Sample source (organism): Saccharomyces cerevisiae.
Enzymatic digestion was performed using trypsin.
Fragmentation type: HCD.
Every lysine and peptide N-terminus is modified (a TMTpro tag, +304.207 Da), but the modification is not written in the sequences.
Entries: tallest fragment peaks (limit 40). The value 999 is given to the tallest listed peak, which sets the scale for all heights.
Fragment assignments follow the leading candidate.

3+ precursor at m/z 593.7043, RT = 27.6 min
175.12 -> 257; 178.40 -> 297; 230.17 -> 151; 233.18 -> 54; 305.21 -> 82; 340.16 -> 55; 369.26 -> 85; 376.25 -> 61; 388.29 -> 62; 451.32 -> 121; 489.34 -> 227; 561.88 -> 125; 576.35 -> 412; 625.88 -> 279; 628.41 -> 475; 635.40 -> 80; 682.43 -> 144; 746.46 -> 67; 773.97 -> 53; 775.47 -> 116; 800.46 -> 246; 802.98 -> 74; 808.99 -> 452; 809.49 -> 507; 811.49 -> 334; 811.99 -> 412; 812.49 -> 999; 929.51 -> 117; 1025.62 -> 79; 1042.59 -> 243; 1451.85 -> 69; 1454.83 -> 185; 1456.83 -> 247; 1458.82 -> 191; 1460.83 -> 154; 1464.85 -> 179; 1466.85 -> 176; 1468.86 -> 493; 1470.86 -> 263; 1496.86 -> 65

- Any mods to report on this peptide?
  No modification to report.

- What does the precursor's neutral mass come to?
  1778.091 Da, calculated as (m/z − 1.00728) × 3.

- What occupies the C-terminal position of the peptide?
  Residue: arginine (R).

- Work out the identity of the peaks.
  175.12 is y1, 628.41 is y5, 800.46 is y7, 929.51 is y8, 1042.59 is y9, 369.26 is b1^2, 576.35 is b5^2, 625.88 is b6^2, 682.43 is b7^2, 746.46 is b8^2, 305.21 is intact tag

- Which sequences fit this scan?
  - KIEGDVIQLR (very strong)

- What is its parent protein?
  Large ribosomal subunit protein mL49 (IMG2, P25642), residues 95 to 104.

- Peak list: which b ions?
  b1, b5, b6, b7 and b8.